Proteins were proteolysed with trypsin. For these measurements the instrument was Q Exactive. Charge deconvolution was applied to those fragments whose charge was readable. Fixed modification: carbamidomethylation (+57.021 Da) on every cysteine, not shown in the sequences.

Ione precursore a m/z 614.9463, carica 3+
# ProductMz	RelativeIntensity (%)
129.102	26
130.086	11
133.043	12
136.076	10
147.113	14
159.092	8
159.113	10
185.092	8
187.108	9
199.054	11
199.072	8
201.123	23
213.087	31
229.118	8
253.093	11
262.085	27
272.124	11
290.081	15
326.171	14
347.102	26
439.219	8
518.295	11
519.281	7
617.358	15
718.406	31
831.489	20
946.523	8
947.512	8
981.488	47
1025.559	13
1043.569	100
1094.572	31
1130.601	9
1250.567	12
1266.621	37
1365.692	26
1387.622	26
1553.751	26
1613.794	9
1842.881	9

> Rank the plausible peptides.
1. CEGMVGDIGEDKLYEK - 99%

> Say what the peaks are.
y1-H2O 129.102 | y1-NH3 130.086 | a1 133.043 | imm. Y 136.076 | y1 147.113 | a2 262.085 | int VGD 272.124 | b2 290.081 | b3 347.102 | y3 439.219 | y8 981.488 | y9 1094.572 | y11 1266.621 | y12 1365.692 | y14 1553.751